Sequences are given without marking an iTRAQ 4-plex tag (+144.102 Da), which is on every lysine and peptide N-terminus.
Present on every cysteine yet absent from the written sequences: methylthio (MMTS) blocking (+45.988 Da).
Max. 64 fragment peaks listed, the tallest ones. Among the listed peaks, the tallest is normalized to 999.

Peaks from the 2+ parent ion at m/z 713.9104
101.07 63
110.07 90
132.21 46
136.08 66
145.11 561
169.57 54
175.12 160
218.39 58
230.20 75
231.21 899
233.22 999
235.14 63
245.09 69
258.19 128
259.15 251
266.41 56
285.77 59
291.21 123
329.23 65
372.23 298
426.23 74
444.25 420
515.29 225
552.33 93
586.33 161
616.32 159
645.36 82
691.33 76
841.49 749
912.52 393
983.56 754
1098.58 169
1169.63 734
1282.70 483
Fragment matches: y(1) +R = 175.12 | y(8) = 841.49 | y(9) +A = 912.52 | y(10) +A = 983.56 | y(11) +D = 1098.58 | y(12) +A = 1169.63 | b(1) +I = 258.19 | b(2) +A = 329.23 | b(3) +D = 444.25 | b(4) +A = 515.29 | b(5) +A = 586.33 | a(1) = 230.20 | internal PSIQ = 426.23 | imm Q = 101.07 | whole tag = 145.11
Candidates:
* IADAAPSIQIAGR: 0.99
Precursor mass error: +0.1 ppm | Intensity explained: 54% | Backbone bonds with an ion: 6 of 12 | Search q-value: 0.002 | Taxon: Triticum turgidum

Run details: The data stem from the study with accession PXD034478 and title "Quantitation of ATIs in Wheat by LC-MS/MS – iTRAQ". Organisms in this study: Triticum aestivum and Triticum turgidum subsp. durum. Conditions of this sample: material: wholemeal flour (grain); extract: total extractable protein (50% 1-propanol, Tris-HCl, DTT), tryptic peptides; itraq mix: control cultivar (114, 116) and ATI-silenced line (115, 117). Protein digestion was performed with trypsin. The instrument was Q Exactive HF.